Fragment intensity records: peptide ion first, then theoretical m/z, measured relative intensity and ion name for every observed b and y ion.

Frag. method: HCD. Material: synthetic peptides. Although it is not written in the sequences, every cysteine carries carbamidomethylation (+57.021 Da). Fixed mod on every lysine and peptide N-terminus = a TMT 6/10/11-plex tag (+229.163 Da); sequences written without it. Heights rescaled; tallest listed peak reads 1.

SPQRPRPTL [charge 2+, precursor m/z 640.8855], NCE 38
<p m="233.15" h="0.070"/> y2+
<p m="317.20" h="0.950"/> b1+
<p m="330.20" h="0.360"/> y3+
<p m="349.71" h="0.080"/> b4++
<p m="476.29" h="1.000"/> b6++
<p m="482.79" h="0.210"/> y8++
<p m="542.31" h="0.210"/> b3+
<p m="575.34" h="0.370"/> b8++
<p m="583.36" h="0.700"/> y5+
<p m="698.41" h="0.320"/> b4+
<p m="739.46" h="0.070"/> y6+
<p m="964.57" h="0.250"/> y8+

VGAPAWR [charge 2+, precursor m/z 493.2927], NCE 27
<p m="175.12" h="0.900"/> y1+
<p m="329.24" h="0.540"/> b1+
<p m="361.20" h="0.030"/> y2+
<p m="386.26" h="0.100"/> b2+
<p m="457.30" h="0.510"/> b3+
<p m="529.29" h="0.250"/> y4+
<p m="600.33" h="0.040"/> y5+
<p m="625.39" h="1.000"/> b5+
<p m="657.35" h="0.650"/> y6+
<p m="811.47" h="0.460"/> b6+

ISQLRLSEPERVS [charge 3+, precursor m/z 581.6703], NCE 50
<p m="106.05" h="0.090"/> y1+
<p m="205.12" h="0.090"/> y2+
<p m="294.16" h="0.030"/> y5++
<p m="343.25" h="1.000"/> b1+
<p m="361.22" h="0.470"/> y3+
<p m="414.27" h="0.310"/> b5++
<p m="430.29" h="0.870"/> b2+
<p m="470.81" h="0.060"/> b6++
<p m="490.26" h="0.080"/> y4+
<p m="514.33" h="0.250"/> b7++
<p m="558.34" h="0.970"/> b3+
<p m="578.85" h="0.490"/> b8++
<p m="587.31" h="0.740"/> y5+
<p m="593.33" h="0.020"/> y10++
<p m="627.37" h="0.060"/> b9++
<p m="671.43" h="0.240"/> b4+
<p m="691.90" h="0.100"/> b10++
<p m="716.36" h="0.090"/> y6+
<p m="803.39" h="0.190"/> y7+
<p m="916.47" h="0.120"/> y8+
<p m="1156.69" h="0.020"/> b8+

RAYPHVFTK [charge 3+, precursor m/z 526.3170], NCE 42
<p m="193.64" h="0.070"/> b1++
<p m="229.16" h="0.060"/> b2++
<p m="310.69" h="0.130"/> b3++
<p m="359.22" h="0.400"/> b4++
<p m="376.28" h="0.420"/> y1+
<p m="386.27" h="0.080"/> b1+
<p m="427.75" h="1.000"/> b5++
<p m="457.31" h="0.030"/> b2+
<p m="477.32" h="0.430"/> y2+
<p m="550.81" h="0.040"/> b7++
<p m="620.37" h="0.100"/> b3+
<p m="624.39" h="0.730"/> y3+
<p m="717.42" h="0.120"/> b4+
<p m="723.46" h="0.250"/> y4+
<p m="854.48" h="0.130"/> b5+
<p m="860.52" h="0.040"/> y5+

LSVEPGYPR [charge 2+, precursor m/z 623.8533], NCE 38
<p m="175.12" h="0.210"/> y1+
<p m="272.17" h="0.280"/> y2+
<p m="343.25" h="0.390"/> b1+
<p m="430.29" h="0.310"/> b2+
<p m="435.24" h="0.040"/> y3+
<p m="492.26" h="0.020"/> y4+
<p m="529.35" h="0.240"/> b3+
<p m="589.31" h="1.000"/> y5+
<p m="658.40" h="0.670"/> b4+
<p m="718.35" h="0.040"/> y6+
<p m="755.45" h="0.020"/> b5+
<p m="812.47" h="0.230"/> b6+
<p m="817.42" h="0.050"/> y7+
<p m="904.45" h="0.190"/> y8+
<p m="975.53" h="0.100"/> b7+